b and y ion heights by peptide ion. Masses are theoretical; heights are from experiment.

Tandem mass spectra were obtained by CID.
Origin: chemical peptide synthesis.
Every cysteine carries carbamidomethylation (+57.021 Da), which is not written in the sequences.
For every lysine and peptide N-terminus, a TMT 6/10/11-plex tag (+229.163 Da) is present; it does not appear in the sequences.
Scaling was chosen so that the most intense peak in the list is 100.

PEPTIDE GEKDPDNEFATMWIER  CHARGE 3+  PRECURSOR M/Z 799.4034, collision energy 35
387.250 / 2 (b3 2+),
416.234 / 2 (b2),
444.763 / 100 (b4 2+),
493.290 / 1 (b5 2+),
550.803 / 24 (b6 2+),
603.325 / 2 (y4),
607.825 / 5 (b7 2+),
672.346 / 10 (b8 2+),
734.365 / 5 (y5),
745.880 / 6 (b9 2+),
773.492 / 2 (b3),
781.399 / 5 (b10 2+),
831.922 / 3 (b11 2+),
835.413 / 3 (y6),
888.519 / 7 (b4),
897.443 / 5 (b12 2+),
906.450 / 4 (y7),
990.482 / 4 (b13 2+),
1047.024 / 1 (b14 2+),
1053.519 / 5 (y8),
1055.509 / 2 (y15 2+),
1111.546 / 6 (b15 2+),
1182.561 / 1 (y9),
1296.604 / 12 (y10),
1490.753 / 1 (b9),
1508.684 / 22 (y12)

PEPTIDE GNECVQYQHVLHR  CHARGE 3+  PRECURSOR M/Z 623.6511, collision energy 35
213.135 / 6 (y3 2+),
287.192 / 3 (b1),
312.178 / 21 (y2),
331.198 / 18 (y5 2+),
395.228 / 18 (y6 2+),
401.235 / 9 (b2),
425.262 / 68 (y3),
476.759 / 26 (y7 2+),
524.330 / 50 (y4),
530.277 / 21 (b3),
590.323 / 12 (y9 2+),
661.389 / 82 (y5),
670.338 / 15 (y10 2+),
673.311 / 82 (b9 2+),
690.308 / 35 (b4),
722.846 / 82 (b10 2+),
779.388 / 100 (b11 2+),
789.376 / 71 (b5),
791.881 / 18 (y12 2+),
847.917 / 97 (b12 2+),
917.435 / 41 (b6),
952.511 / 29 (y7),
1080.498 / 15 (b7),
1208.557 / 15 (b8)

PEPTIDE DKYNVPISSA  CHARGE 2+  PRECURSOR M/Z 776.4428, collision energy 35
264.119 / 2 (y3),
345.197 / 14 (b1),
474.256 / 34 (y5),
539.818 / 83 (b5 2+),
573.324 / 5 (y6),
588.345 / 42 (b6 2+),
644.887 / 100 (b7 2+),
687.367 / 6 (y7),
688.403 / 55 (b8 2+),
702.455 / 9 (b2),
731.919 / 27 (b9 2+),
850.430 / 3 (y8),
865.518 / 4 (b3),
979.561 / 24 (b4),
1078.630 / 100 (b5),
1207.688 / 13 (y9),
1288.767 / 4 (b7)

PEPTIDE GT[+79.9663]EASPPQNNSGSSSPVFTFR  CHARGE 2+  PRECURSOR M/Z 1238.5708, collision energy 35
423.235 / 2 (y3),
468.206 / 6 (b2),
570.303 / 15 (y4),
586.291 / 2 (y11 2+),
597.248 / 6 (b3),
643.312 / 2 (y12 2+),
668.285 / 9 (b4),
669.372 / 3 (y5),
700.334 / 2 (y13 2+),
755.317 / 8 (b5),
764.363 / 1 (y14 2+),
766.425 / 17 (y6),
812.889 / 2 (y15 2+),
852.370 / 5 (b6),
853.457 / 11 (y7),
861.416 / 11 (y16 2+),
904.932 / 4 (y17 2+),
940.489 / 7 (y8),
949.423 / 4 (b7),
1004.972 / 4 (y19 2+),
1027.521 / 13 (y9),
1077.482 / 4 (b8),
1084.542 / 13 (y10),
1095.479 / 4 (y20 2+),
1171.574 / 47 (y11),
1191.524 / 11 (b9),
1285.617 / 9 (y12),
1305.567 / 4 (b10),
1392.599 / 2 (b11),
1399.660 / 9 (y13),
1449.621 / 2 (b12),
1527.719 / 4 (y14),
1536.653 / 2 (b13),
1623.685 / 3 (b14),
1624.771 / 13 (y15),
1710.717 / 2 (b15),
1721.824 / 100 (y16),
1807.770 / 2 (b16),
1808.856 / 17 (y17),
1879.893 / 10 (y18),
1906.838 / 2 (b17)

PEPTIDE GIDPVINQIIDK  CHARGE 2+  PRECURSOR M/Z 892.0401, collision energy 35
287.192 / 4 (b1),
376.276 / 22 (y1),
400.276 / 7 (b2),
491.303 / 6 (y2),
515.303 / 100 (b3),
604.387 / 8 (y3),
612.355 / 1 (b4),
711.424 / 7 (b5),
717.471 / 5 (y4),
824.508 / 7 (b6),
845.529 / 3 (y5),
938.551 / 2 (b7),
959.572 / 10 (y6),
1066.609 / 4 (b8),
1072.656 / 6 (y7),
1179.693 / 5 (b9),
1268.778 / 96 (y9),
1292.778 / 5 (b10),
1383.804 / 5 (y10),
1407.804 / 22 (b11)

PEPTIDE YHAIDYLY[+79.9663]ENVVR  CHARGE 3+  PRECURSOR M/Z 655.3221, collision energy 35
244.153 / 1 (y4 2+),
265.650 / 8 (b2 2+),
274.187 / 5 (y2),
301.168 / 19 (b3 2+),
357.710 / 13 (b4 2+),
373.256 / 4 (y3),
393.234 / 19 (b1),
415.224 / 100 (b5 2+),
430.189 / 2 (y6 2+),
487.299 / 30 (y4),
496.756 / 70 (b6 2+),
530.292 / 28 (b2),
553.298 / 21 (b7 2+),
568.263 / 31 (y8 2+),
601.330 / 28 (b3),
616.341 / 26 (y5),
625.776 / 31 (y9 2+),
674.812 / 15 (b8 2+),
682.318 / 10 (y10 2+),
714.414 / 13 (b4),
717.837 / 3 (y11 2+),
739.334 / 12 (b9 2+),
786.366 / 4 (y12 2+),
796.355 / 24 (b10 2+),
829.441 / 21 (b5),
845.889 / 9 (b11 2+),
859.371 / 51 (y6),
895.424 / 6 (b12 2+),
972.455 / 19 (y7),
992.504 / 7 (b6),
1105.588 / 1 (b7),
1135.518 / 12 (y8),
1250.545 / 12 (y9)

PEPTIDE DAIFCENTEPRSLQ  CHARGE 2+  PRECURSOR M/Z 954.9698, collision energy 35
345.197 / 26 (b1),
416.234 / 27 (b2),
472.743 / 3 (y8 2+),
503.294 / 2 (y4),
529.318 / 28 (b3),
600.346 / 100 (y5),
676.387 / 23 (b4),
729.389 / 8 (y6),
781.877 / 13 (b11 2+),
782.875 / 5 (y13 2+),
825.393 / 17 (b12 2+),
830.437 / 8 (y7),
836.417 / 10 (b5),
881.935 / 57 (b13 2+),
944.480 / 12 (y8),
965.460 / 11 (b6),
1073.522 / 6 (y9),
1079.503 / 14 (b7),
1180.551 / 11 (b8),
1233.553 / 21 (y10),
1309.593 / 90 (b9),
1380.621 / 40 (y11),
1493.705 / 11 (y12),
1564.742 / 23 (y13)